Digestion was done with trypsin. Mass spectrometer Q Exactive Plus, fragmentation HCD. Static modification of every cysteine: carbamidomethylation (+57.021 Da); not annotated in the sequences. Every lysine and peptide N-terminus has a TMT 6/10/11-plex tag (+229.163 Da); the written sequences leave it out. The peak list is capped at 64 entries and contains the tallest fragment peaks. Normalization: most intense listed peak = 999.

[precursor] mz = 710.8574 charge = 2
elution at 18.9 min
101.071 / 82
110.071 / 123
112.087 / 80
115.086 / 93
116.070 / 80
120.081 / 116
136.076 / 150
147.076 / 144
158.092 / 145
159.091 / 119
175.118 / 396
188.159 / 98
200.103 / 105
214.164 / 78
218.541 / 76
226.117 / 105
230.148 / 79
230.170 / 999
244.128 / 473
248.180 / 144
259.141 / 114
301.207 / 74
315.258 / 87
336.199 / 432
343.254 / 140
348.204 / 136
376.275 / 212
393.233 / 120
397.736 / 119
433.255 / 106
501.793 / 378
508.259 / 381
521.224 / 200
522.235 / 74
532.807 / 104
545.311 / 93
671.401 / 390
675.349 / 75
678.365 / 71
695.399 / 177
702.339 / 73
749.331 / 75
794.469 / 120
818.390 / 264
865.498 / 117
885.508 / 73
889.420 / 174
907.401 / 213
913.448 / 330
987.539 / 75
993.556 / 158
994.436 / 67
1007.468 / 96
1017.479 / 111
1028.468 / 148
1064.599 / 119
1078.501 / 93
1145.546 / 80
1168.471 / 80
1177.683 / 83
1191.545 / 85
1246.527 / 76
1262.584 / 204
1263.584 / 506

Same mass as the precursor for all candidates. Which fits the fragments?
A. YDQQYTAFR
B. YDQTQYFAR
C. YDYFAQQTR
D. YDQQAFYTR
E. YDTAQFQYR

Option C, YDYFAQQTR. Series b and y, matched ions: 5 for A, 5 for B, 9 for C, 6 for D and 5 for E.

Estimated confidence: 0.99
Fragment assignments: immonium Q 101.071, immonium R-NH3 112.087, immonium F 120.081, immonium Y 136.076, y1-NH3 158.092, y1 175.118, intact tag 230.170, y2-NH3 259.141, b1 393.233, b2 508.259, p-NH3++ 702.339, b4 818.390, b5 889.420, y7 913.448, b6 1017.479, y8 1028.468, b7 1145.546